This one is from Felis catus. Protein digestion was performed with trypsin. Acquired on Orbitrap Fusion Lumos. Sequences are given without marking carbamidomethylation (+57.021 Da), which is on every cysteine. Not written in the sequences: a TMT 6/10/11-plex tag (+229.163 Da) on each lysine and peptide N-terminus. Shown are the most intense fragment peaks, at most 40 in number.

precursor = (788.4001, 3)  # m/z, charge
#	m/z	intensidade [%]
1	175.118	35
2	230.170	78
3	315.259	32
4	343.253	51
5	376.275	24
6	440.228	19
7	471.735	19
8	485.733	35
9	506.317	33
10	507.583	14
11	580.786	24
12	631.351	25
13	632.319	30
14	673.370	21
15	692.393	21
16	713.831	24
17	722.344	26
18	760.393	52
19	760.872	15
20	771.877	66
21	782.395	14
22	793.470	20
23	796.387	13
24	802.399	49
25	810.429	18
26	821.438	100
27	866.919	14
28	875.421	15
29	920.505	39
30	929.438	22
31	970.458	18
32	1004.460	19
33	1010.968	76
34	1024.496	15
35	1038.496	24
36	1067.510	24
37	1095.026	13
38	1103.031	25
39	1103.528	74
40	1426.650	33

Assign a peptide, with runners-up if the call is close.
IYWEVPGEREDEAQGSLR - near certain, 99%

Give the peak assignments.
175.118 -> y_1, 230.170 -> intact tag, 315.259 -> a_1, 343.253 -> b_1, 506.317 -> b_2, 580.786 -> y_10(2+), 631.351 -> y_6, 692.393 -> b_3, 713.831 -> y_13-NH3(2+), 722.344 -> y_13(2+), 760.393 -> y_7, 771.877 -> y_14(2+), 782.395 -> prec-H2O(3+), 802.399 -> b_11(2+), 821.438 -> b_4, 866.919 -> b_12(2+), 875.421 -> y_8, 920.505 -> b_5, 929.438 -> y_16(2+), 1004.460 -> y_9, 1010.968 -> y_17(2+), 1038.496 -> b_16(2+), 1095.026 -> b_17(2+), 1426.650 -> y_13-NH3